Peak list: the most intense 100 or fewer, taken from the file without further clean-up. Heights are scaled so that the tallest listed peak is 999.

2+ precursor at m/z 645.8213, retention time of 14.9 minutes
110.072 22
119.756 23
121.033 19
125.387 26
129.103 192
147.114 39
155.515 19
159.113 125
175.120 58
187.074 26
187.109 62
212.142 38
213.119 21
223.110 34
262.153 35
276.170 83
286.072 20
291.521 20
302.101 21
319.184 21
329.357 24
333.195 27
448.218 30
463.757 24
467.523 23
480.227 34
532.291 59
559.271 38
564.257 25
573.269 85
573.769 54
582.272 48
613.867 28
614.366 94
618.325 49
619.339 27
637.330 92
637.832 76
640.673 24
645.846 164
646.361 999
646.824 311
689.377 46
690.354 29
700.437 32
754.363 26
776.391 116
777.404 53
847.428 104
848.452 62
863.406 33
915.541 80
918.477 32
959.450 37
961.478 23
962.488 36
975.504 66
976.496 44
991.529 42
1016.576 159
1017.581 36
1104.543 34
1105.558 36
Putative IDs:
  SVEGAASAAVGDTR - 99%
PTMs: none | Formula: C51H87N17O22 | Monoisotopic mass: 1289.6212 Da | Precursor error: +5.3 ppm | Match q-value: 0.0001 | Protein: Sporulation stage II protein D, amidase enhancer LytB N-terminal (DEACI_2348, A0A8S0WYU4) | Measured neutral mass: 1289.628 Da | Order not fixed by the main ion series: S1-V2, A9-V10, G11-D12
Peak labels:
- a2, 159.113
- y1, 175.120
- b2, 187.109
- y2, 276.170
- y4, 448.218
- y6, 618.325
- y7, 689.377
- y8, 776.391
- y9, 847.428
- y10, 918.477
- y11, 975.504
- y12, 1104.543

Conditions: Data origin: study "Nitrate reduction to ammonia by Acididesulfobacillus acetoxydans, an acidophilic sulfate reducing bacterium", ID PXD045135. The sample analysed here came from Acididesulfobacillus acetoxydans. The sample: strain: DSM 29876; material: cells; medium: anoxic basal medium with glycerol and yeast extract; time: mid-exponential phase; treatment: sulfate as electron acceptor (20 mM sulfate). Protein cleavage by trypsin. Spectra from Orbitrap Exploris 480, fragmentation method HCD.